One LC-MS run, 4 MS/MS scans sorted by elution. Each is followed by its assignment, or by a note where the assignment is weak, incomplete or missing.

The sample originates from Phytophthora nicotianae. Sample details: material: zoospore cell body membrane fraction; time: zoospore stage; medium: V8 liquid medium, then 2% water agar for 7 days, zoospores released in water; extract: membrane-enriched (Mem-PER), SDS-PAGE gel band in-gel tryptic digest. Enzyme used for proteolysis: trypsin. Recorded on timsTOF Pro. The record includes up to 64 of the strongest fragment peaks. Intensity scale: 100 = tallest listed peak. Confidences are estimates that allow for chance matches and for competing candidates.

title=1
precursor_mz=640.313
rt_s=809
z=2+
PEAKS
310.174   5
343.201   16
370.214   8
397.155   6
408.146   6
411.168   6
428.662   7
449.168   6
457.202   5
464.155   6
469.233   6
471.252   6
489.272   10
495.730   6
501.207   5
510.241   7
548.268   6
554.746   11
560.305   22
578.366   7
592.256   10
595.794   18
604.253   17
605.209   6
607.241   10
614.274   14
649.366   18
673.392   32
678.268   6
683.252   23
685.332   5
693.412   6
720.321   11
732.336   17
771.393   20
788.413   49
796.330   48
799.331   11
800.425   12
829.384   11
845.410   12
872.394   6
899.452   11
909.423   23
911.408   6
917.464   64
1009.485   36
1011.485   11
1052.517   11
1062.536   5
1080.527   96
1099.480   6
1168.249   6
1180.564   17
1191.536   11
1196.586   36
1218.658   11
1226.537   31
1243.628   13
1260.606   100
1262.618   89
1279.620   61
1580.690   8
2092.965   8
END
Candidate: QAAVIIDNM(+15.99)C(+57.02)K selected as M+1 50%; alternatively none of these 50%
Assignments: b4 370.214, b6-H2O 578.366, y5 683.252, y6-CH4SO 732.336, y6 796.330, y7 909.423

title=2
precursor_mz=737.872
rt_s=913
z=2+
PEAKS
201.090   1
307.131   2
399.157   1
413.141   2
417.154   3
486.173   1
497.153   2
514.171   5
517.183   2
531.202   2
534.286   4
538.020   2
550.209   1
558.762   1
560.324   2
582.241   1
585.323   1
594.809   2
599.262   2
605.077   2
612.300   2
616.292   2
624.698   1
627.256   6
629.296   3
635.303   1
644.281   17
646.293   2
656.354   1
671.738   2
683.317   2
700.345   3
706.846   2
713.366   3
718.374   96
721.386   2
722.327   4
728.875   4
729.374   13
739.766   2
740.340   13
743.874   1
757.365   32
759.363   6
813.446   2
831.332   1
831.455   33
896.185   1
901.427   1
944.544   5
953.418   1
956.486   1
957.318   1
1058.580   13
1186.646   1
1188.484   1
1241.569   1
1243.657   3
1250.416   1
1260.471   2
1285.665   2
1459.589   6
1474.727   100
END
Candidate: GC(+71.04)GQNIIPSSTGAAK 75%; alternatively none of these 25%
Assignments: b4 417.154, b5-NH3 514.171, b5 531.202, y6 534.286, b6-NH3 627.256, b6 644.281, y14-H2O++ 700.345, y8 718.374, p-H2O++ 728.875, a7 729.374, b7-NH3 740.340, b7 757.365, y9-H2O 813.446, y9 831.455, y10 944.544, y11 1058.580, y12 1186.646, y13 1243.657, p 1474.727

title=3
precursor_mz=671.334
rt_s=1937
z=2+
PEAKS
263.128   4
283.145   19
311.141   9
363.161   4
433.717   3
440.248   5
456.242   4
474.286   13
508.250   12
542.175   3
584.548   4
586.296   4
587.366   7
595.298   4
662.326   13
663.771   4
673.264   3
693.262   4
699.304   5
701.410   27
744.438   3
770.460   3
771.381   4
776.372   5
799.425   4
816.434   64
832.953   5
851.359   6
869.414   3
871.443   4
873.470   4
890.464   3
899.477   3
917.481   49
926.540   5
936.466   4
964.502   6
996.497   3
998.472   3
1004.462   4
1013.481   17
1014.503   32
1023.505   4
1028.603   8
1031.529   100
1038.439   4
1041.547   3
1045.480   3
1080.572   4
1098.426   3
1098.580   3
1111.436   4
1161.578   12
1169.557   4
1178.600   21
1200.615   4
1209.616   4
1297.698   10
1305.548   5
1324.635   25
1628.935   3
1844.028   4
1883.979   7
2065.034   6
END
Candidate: YFNTN(+0.98)NLWIR 99%
Assignments: a2 283.145, b2 311.141, y3 474.286, y4 587.366, p-H2O++ 662.326, y5 701.410, y6-NH3 799.425, y6 816.434, b7-NH3 851.359, y7-H2O 899.477, y7 917.481, y8-NH3 1014.503, y8 1031.529, y9-NH3 1161.578, y9 1178.600

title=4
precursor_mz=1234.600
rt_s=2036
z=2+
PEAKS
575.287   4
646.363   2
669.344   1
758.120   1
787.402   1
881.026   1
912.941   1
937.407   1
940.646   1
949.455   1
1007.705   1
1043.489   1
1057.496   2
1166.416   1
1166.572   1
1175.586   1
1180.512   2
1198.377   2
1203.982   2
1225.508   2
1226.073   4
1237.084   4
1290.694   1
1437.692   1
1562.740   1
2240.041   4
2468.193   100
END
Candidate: EVQAFAQFGSDLDATTQQQLN(+0.98)R 15%; alternatively EVQAFAQFGSDLDATTQ(+0.98)QQLNR 10%; alternatively EVQAFAQFGSDLDATTQQQ(+0.98)LNR 10%; alternatively EVQAFAQFGSDLDATTQQ(+0.98)QLNR 10%; alternatively none of these 55%
Assignments for the first candidate: b5 575.287, y6 787.402, y10 1175.586, b11 1180.512, p-NH3++ 1226.073, b15-H2O 1562.740, y20 2240.041